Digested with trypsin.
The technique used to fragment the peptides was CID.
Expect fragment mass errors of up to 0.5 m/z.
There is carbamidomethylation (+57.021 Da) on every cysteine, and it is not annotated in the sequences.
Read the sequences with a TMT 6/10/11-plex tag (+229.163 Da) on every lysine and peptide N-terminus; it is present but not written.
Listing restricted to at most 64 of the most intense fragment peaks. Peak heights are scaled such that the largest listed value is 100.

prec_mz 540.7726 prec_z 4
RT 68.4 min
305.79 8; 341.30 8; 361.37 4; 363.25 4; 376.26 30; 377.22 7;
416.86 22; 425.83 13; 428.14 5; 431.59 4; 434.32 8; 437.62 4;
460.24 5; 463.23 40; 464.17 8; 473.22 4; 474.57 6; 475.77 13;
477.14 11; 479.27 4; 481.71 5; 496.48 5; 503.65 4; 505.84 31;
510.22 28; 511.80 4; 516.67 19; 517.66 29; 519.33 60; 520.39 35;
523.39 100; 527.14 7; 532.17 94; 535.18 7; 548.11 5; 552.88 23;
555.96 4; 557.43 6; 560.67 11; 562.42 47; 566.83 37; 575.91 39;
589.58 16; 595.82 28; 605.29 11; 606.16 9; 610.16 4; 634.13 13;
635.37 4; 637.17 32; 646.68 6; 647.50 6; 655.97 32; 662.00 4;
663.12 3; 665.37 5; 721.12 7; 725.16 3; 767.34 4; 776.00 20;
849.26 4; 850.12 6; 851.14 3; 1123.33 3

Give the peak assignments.
376.26 y1
377.22 y1 iso1
425.83 b6^2
463.23 y2
464.17 y2 iso1
475.77 y6^2
505.84 b7^2
510.22 y7-H2O^2
519.33 y7^2
535.18 a3
562.42 b8^2
575.91 y8^2
610.16 y3
634.13 b4
655.97 y9^2
721.12 b5
725.16 y4
776.00 b12^2
849.26 b13^2
1123.33 b8

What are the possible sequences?
EFGASECISPQDFSK (prob. 99%)

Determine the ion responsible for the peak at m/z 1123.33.
m/z 1123.33: b8, the first 8 residues (EFGASECI), charge 1+.

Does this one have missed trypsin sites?
None present.